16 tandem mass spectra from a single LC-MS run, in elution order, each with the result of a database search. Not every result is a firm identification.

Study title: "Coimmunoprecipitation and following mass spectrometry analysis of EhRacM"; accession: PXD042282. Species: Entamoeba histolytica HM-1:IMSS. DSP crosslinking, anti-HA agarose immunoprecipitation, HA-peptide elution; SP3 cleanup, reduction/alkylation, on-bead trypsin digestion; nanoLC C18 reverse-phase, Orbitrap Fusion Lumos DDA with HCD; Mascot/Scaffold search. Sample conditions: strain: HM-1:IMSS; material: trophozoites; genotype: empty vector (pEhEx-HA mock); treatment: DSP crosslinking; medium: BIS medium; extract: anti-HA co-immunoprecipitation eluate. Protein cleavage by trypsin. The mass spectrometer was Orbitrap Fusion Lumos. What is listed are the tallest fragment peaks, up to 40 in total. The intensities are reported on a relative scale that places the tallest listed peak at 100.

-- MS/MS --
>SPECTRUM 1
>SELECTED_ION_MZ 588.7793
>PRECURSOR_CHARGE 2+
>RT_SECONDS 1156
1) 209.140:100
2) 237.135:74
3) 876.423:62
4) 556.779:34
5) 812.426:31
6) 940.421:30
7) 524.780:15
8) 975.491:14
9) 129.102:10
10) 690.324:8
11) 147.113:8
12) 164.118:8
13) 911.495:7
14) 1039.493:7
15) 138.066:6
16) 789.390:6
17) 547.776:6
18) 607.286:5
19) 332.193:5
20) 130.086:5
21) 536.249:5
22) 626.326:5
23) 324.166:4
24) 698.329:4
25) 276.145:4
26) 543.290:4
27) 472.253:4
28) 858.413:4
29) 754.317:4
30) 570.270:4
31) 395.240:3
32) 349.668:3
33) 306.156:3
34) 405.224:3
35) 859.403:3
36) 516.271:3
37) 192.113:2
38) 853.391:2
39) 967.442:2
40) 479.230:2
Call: HVSVM(ox)AGM(ox)GQK
Assignment confidence: 0.99
Neutral mass: 1175.544 Da
Peak assignments: y1-H2O 129.102, y1-NH3 130.086, y1 147.113, a2 209.140, b2 237.135, b3-H2O 306.156, b3 324.166, y3 332.193, b7(2+) 349.668, b4-H2O 405.224, y5-CH4SO 472.253, y4 479.230, y5 536.249, y6-CH4SO 543.290, precursor-CH4SO(2+) 556.779, b5 570.270, y6 607.286, y7-CH4SO 690.324, b7 698.329, y7 754.317, y8-CH4SO 789.390, y8 853.391, y9-CH4SO 876.423, y9 940.421, y10-CH4SO 975.491, y10 1039.493

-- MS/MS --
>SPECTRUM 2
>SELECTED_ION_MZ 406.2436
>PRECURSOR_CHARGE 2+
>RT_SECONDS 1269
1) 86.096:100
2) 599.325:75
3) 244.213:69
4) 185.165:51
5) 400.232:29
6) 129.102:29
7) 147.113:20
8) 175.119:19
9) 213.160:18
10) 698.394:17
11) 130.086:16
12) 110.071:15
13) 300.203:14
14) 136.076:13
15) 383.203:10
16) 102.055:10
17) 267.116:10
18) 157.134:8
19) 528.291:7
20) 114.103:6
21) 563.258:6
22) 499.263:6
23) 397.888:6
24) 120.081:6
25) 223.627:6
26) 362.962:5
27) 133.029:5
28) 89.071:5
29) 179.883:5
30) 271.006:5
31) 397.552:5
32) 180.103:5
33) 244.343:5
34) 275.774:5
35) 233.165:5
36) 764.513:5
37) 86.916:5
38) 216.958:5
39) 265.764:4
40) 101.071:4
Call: IVAQPQR
Assignment confidence: 0.99
Protein's organism: Entamoeba histolytica
Neutral mass: 810.473 Da
Peak assignments: immonium L/I 86.096, immonium Q 101.071, y1 175.119, a2 185.165, b2 213.160, y3-NH3 383.203, y3 400.232, y4 528.291, y5 599.325, y6 698.394

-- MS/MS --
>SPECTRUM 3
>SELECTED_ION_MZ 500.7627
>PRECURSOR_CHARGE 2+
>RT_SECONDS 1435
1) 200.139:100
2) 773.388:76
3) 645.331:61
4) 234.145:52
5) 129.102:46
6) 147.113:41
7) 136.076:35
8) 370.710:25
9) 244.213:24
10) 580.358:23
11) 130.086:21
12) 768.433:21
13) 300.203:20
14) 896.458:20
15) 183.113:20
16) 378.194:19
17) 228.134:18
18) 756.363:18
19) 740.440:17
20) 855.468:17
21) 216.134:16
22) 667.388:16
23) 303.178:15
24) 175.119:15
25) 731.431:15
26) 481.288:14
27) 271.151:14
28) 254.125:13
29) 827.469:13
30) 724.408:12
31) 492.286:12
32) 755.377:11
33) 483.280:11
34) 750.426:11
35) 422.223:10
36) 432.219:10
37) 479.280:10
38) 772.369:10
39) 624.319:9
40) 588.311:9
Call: NIQGGVEQR
Assignment confidence: 0.99
Protein's organism: Entamoeba histolytica
Neutral mass: 999.511 Da
Peak assignments: y1 175.119, a2 200.139, b2 228.134, y2 303.178, y7-H2O(2+) 378.194, y3 432.219, y5 588.311, y6 645.331, y7-H2O 755.377, y7-NH3 756.363, y7 773.388

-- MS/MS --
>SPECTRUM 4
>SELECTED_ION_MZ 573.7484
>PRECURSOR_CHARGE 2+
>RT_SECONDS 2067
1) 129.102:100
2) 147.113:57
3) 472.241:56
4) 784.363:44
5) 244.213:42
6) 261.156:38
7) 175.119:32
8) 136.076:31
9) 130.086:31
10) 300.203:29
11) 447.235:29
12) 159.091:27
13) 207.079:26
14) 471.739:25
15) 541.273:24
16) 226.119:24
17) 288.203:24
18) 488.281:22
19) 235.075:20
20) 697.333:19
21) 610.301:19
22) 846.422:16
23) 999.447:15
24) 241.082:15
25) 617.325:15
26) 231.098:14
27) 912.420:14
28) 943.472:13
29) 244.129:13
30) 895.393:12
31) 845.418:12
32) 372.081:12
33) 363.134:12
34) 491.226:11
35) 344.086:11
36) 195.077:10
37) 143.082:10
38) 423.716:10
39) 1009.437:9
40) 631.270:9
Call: M(ox)SQSSYWNK
Assignment confidence: 0.99
Neutral mass: 1145.482 Da
Peak assignments: y1-H2O 129.102, y1-NH3 130.086, immonium Y 136.076, y1 147.113, immonium W 159.091, a2 207.079, b2 235.075, y2-NH3 244.129, y2 261.156, b3 363.134, y3 447.235, y8-H2O(2+) 491.226, y4 610.301, y5 697.333, y6 784.363, y7-NH3 895.393, y7 912.420, y8 999.447

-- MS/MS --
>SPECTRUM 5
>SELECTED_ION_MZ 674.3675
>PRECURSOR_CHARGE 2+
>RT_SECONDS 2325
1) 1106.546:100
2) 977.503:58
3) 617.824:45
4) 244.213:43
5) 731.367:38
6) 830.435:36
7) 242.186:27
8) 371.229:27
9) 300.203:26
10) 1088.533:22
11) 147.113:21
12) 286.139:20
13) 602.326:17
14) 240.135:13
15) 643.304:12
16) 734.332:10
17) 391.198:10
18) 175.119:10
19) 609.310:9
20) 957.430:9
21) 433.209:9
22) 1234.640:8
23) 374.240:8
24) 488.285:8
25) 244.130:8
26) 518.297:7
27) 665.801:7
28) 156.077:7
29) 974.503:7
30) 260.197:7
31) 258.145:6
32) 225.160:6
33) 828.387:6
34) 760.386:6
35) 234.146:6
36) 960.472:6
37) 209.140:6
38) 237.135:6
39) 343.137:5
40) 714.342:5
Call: IKEFVENNNLK
Assignment confidence: 0.99
Neutral mass: 1346.720 Da
Peak assignments: y1 147.113, b2-NH3 225.160, int(KE-H2O) 240.135, b2 242.186, int(KE) 258.145, y2 260.197, int(NNN) 343.137, b3 371.229, y3 374.240, y4 488.285, b4 518.297, y5 602.326, y10-NH3(2+) 609.310, y10(2+) 617.824, y6-NH3 714.342, y6 731.367, y7 830.435, y8-NH3 960.472, b8 974.503, y8 977.503, b9 1088.533, y9 1106.546, y10 1234.640

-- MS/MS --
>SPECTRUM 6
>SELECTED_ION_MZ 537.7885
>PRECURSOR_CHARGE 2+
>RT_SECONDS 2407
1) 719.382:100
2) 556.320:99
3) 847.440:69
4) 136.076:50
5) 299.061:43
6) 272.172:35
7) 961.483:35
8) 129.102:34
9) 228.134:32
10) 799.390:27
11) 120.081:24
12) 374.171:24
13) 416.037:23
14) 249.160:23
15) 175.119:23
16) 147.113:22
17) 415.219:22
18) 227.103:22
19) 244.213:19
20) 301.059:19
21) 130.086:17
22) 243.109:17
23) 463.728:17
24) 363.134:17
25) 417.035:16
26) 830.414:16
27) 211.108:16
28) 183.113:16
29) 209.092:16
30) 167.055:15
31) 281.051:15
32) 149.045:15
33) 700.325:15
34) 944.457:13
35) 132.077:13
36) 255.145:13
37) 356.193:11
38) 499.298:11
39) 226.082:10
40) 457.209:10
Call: INQYGNLPR
Assignment confidence: 0.99
Protein's organism: Entamoeba histolytica
Neutral mass: 1073.562 Da
Peak assignments: immonium Y 136.076, y1 175.119, b2-NH3 211.108, b2 228.134, int(NQ) 243.109, y2-NH3 255.145, y2 272.172, b3 356.193, y4 499.298, y5 556.320, y6 719.382, y7-NH3 830.414, y7 847.440, y8-NH3 944.457, y8 961.483

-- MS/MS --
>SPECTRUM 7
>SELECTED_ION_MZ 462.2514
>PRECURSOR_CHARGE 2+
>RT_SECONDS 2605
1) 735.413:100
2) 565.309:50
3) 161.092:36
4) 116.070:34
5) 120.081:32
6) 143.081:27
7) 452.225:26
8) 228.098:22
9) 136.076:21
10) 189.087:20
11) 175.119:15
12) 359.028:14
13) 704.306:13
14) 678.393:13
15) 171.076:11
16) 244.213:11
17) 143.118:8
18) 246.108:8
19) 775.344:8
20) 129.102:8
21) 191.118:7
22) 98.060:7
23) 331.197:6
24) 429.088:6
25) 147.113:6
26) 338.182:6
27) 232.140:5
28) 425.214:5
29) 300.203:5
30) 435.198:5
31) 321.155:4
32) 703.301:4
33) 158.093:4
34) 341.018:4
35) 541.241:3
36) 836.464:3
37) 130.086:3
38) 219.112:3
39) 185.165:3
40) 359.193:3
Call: STGLINYR
Assignment confidence: 0.99
Protein's organism: Entamoeba histolytica
Neutral mass: 922.488 Da
Peak assignments: immonium Y 136.076, y1-NH3 158.093, a2 161.092, b2-H2O 171.076, y1 175.119, b2 189.087, b3-H2O 228.098, b3 246.108, y2-NH3 321.155, a4 331.197, y2 338.182, b4 359.193, y3-NH3 435.198, y3 452.225, y4 565.309, y5 678.393, y6 735.413, y7 836.464

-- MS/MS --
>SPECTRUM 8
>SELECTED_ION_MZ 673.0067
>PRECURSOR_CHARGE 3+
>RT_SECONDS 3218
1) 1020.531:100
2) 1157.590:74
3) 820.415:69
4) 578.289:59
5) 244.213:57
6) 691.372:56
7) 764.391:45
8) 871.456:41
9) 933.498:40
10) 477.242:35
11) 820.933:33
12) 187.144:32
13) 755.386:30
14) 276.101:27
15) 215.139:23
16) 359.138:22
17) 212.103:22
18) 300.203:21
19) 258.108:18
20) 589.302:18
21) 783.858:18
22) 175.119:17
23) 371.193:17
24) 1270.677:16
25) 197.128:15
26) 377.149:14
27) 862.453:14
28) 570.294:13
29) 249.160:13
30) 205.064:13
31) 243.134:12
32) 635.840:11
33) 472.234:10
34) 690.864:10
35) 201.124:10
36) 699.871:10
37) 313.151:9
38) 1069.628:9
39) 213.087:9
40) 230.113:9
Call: AGM(ox)TIEQIHSIEITGSGTR
Assignment confidence: 0.99
Protein's organism: Entamoeba histolytica
Neutral mass: 2015.998 Da
Peak assignments: y1 175.119, int(TI-CO) 187.144, int(TI-H2O) 197.128, int(SI) 201.124, int(GM(ox)) 205.064, b3-CH4SO 212.103, int(TI) 215.139, int(EQ-CO) 230.113, int(IE) 243.134, int(EQ) 258.108, b3 276.101, b4-CH4SO 313.151, b4-H2O 359.138, int(IEQ) 371.193, b4 377.149, y5 477.242, y11-H2O(2+) 570.294, y6 578.289, y12(2+) 635.840, y13-H2O(2+) 690.864, y7 691.372, y13(2+) 699.871, y14-H2O(2+) 755.386, y14(2+) 764.391, y8 820.415, y15(2+) 820.933, y16-H2O(2+) 862.453, y16(2+) 871.456, y9 933.498, y10 1020.531, y11 1157.590, y12 1270.677

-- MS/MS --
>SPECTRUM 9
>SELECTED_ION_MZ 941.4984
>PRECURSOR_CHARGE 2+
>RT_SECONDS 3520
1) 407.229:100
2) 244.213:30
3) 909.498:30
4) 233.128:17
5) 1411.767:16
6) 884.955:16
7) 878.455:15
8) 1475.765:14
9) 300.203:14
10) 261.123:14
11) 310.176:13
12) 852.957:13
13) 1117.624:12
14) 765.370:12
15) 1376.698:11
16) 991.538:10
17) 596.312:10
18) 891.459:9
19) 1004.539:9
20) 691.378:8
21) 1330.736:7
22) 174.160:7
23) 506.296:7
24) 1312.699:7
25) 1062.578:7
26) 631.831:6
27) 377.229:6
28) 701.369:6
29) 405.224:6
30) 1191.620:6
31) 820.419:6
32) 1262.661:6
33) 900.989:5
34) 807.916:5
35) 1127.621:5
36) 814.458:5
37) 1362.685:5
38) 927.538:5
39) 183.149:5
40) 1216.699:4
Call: LPGHM(ox)NVLLAEANVPYK
Assignment confidence: 0.99
Neutral mass: 1880.982 Da
Peak assignments: a2 183.149, int(PY-CO) 233.128, int(PY) 261.123, y2 310.176, a4 377.229, b4 405.224, y3 407.229, y4 506.296, b11(2+) 596.312, b12(2+) 631.831, y6 691.378, b7-CH4SO 701.369, b7 765.370, y14(2+) 807.916, b8-CH4SO 814.458, y7 820.419, y16-CH4SO(2+) 852.957, b8 878.455, y16(2+) 884.955, y8 891.459, precursor-CH4SO(2+) 909.498, b9-CH4SO 927.538, b9 991.538, y9 1004.539, b10 1062.578, y10 1117.624, b11-CH4SO 1127.621, b11 1191.620, y11 1216.699, b12 1262.661, b13-CH4SO 1312.699, y12 1330.736, b13 1376.698, b14-CH4SO 1411.767, b14 1475.765

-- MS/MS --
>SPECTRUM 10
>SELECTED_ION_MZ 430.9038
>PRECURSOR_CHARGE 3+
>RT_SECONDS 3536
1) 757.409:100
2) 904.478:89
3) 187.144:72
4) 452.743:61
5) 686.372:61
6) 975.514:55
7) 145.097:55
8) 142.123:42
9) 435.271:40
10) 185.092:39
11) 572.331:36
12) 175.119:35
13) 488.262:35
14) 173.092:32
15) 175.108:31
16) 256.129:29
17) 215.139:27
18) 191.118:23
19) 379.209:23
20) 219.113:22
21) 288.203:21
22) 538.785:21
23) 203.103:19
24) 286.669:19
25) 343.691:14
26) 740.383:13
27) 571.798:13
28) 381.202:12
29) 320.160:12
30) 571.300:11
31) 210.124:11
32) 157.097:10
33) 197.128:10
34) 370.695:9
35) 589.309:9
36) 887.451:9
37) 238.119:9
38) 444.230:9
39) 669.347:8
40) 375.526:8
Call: ITTAFANHFLR
Assignment confidence: 0.99
Neutral mass: 1289.690 Da
Peak assignments: int(TA-CO) 145.097, int(TA) 173.092, int(TT-CO) 175.108, y1 175.119, int(TT-H2O) 185.092, a2 187.144, int(AF-CO) 191.118, b2-H2O 197.128, int(TT) 203.103, b2 215.139, int(AF) 219.113, y4(2+) 286.669, y2 288.203, int(TAF) 320.160, y5(2+) 343.691, y6-NH3(2+) 370.695, y6(2+) 379.209, y3 435.271, y7-NH3(2+) 444.230, y7(2+) 452.743, y8(2+) 488.262, y9(2+) 538.785, y4 572.331, y10(2+) 589.309, y5-NH3 669.347, y5 686.372, y6-NH3 740.383, y6 757.409, y7-NH3 887.451, y7 904.478, y8 975.514

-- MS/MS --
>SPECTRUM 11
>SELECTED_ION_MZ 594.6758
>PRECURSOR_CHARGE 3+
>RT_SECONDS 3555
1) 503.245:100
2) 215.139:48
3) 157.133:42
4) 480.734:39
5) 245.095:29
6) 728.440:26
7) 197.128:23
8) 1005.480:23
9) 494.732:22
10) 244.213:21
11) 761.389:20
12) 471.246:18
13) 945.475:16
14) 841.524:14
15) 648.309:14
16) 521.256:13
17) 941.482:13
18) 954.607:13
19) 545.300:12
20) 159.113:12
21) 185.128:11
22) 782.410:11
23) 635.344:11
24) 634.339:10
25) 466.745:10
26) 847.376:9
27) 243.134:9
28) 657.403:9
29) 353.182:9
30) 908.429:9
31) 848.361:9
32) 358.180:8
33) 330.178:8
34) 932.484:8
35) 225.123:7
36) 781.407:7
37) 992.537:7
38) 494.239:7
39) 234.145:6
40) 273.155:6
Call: EIQAGSEILIASGRPLK
Assignment confidence: 0.90
Protein's organism: Entamoeba histolytica
Neutral mass: 1781.006 Da
Peak assignments: a2 215.139, b2-H2O 225.123, b2 243.134, b3-H2O 353.182, y6 657.403, y7 728.440, y8 841.524, y9 954.607

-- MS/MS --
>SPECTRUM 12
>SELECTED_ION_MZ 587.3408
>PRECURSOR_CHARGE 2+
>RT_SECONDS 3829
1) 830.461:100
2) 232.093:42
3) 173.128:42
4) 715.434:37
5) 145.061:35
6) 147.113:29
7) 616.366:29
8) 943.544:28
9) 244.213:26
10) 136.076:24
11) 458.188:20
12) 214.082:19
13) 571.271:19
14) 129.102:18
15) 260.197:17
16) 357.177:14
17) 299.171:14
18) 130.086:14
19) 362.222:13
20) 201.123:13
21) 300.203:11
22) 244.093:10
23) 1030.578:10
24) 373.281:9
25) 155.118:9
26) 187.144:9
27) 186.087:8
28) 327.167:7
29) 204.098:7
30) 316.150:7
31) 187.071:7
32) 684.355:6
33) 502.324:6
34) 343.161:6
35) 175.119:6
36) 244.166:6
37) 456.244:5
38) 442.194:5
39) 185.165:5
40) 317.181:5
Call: LTQELLSELK
Assignment confidence: 0.60
Competing matches: none of these (prob. 0.40)
Neutral mass: 1172.667 Da
Peak assignments: y1-H2O 129.102, y1-NH3 130.086, y1 147.113, a2 187.144, y2 260.197

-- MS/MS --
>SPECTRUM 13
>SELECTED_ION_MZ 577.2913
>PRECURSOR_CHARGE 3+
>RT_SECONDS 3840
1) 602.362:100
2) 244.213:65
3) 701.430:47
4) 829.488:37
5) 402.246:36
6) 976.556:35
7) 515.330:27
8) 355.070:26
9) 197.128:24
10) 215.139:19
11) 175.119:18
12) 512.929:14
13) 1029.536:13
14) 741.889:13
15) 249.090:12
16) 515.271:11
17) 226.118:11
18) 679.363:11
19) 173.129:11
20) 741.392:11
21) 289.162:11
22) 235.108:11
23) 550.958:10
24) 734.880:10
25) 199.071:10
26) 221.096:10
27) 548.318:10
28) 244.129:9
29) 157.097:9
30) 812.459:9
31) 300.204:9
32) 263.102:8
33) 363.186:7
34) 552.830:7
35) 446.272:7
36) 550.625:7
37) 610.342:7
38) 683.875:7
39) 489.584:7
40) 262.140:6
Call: M(ox)TDFDKFQVSIINR
Assignment confidence: 0.99
Neutral mass: 1728.852 Da
Peak assignments: y1 175.119, a2 221.096, int(DF-CO) 235.108, int(DK) 244.129, b2 249.090, int(DF) 263.102, y2 289.162, y3 402.246, y4 515.330, y9(2+) 552.830, y5 602.362, y10(2+) 610.342, y11(2+) 683.875, y6 701.430, y12(2+) 741.392, y12(2+) M+1 741.889, y7-NH3 812.459, y7 829.488, y8 976.556

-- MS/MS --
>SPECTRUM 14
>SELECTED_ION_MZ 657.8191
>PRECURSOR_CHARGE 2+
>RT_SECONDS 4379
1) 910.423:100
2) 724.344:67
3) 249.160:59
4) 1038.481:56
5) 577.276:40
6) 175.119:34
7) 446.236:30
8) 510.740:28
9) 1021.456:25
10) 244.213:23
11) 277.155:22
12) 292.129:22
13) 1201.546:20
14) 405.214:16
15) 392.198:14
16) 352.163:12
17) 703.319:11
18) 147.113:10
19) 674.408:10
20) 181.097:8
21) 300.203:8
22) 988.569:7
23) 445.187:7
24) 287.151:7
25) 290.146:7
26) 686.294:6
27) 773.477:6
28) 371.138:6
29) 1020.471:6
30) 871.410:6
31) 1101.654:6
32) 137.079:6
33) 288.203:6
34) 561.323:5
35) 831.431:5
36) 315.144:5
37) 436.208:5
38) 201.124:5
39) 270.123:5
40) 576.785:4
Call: IYQWFMGVDR
Assignment confidence: 0.99
Protein's organism: Entamoeba histolytica
Neutral mass: 1313.624 Da
Peak assignments: y1 175.119, a2 249.160, b2 277.155, int(QW-CO) 287.151, y2 290.146, int(YQ) 292.129, int(QW) 315.144, b3 405.214, y4 446.236, y8-H2O(2+) 510.740, y5 577.276, y6 724.344, y7 910.423, y8-H2O 1020.471, y8-NH3 1021.456, y8 1038.481, y9 1201.546

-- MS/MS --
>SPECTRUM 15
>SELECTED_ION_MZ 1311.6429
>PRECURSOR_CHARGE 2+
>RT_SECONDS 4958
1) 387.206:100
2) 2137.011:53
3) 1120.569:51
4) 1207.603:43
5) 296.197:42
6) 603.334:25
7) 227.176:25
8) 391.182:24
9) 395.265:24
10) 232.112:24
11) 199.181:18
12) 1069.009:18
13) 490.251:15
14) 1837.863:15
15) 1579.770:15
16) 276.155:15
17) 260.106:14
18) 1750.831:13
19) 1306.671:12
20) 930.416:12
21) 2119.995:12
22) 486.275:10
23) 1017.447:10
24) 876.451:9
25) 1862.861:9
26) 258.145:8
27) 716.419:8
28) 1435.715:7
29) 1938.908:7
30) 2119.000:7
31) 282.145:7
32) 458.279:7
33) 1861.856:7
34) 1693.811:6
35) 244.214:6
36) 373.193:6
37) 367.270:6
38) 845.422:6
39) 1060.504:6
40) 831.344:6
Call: LIC(cam)VPTTSGNGSEVSPFC(cam)ILVDEK
Assignment confidence: 0.99
Protein's organism: Entamoeba histolytica
Neutral mass: 2621.271 Da
Peak assignments: a2 199.181, b2 227.176, int(C(cam)V-CO) 232.112, y2-H2O 258.145, int(C(cam)V) 260.106, y2 276.155, int(IC(cam)V) 373.193, b3 387.206, y3 391.182, a4 458.279, b4 486.275, y4 490.251, y5 603.334, y6 716.419, y7 876.451, y20-NH3(2+) 1060.504, y20(2+) 1069.009, y9 1120.569, y10 1207.603, y11 1306.671, y12 1435.715, y14 1579.770, y15 1693.811, y16 1750.831, y17 1837.863, y18 1938.908, y20-H2O 2119.000, y20-NH3 2119.995, y20 2137.011

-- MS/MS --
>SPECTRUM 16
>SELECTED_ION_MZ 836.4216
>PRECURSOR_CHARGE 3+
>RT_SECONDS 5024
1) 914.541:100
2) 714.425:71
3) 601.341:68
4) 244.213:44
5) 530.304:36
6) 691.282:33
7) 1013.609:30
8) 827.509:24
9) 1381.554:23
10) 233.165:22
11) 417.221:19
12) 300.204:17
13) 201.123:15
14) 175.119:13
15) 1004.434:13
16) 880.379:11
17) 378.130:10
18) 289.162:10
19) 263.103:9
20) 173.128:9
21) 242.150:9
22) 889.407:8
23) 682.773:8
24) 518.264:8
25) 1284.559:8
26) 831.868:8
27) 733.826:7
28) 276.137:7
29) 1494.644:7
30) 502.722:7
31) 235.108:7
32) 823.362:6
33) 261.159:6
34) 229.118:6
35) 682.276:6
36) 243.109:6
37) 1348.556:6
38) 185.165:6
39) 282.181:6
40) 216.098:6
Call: M(ox)KLENQEDFDDLVSLIALQNR
Assignment confidence: 0.99
Protein's organism: Entamoeba histolytica
Neutral mass: 2506.243 Da
Peak assignments: int(SL-CO) 173.128, y1 175.119, int(SL) 201.123, int(DL) 229.118, int(DF-CO) 235.108, int(LQ) 242.150, int(NQ) 243.109, int(DF) 263.103, b2 276.137, y2 289.162, int(DFD) 378.130, y3 417.221, b8(2+) 502.722, b4 518.264, y4 530.304, y5 601.341, b11-H2O(2+) 682.276, b11-NH3(2+) 682.773, b11(2+) 691.282, y6 714.425, y7 827.509, b14-H2O(2+) 831.868, b7 889.407, y8 914.541, b8 1004.434, y9 1013.609, b11 1381.554, b12 1494.644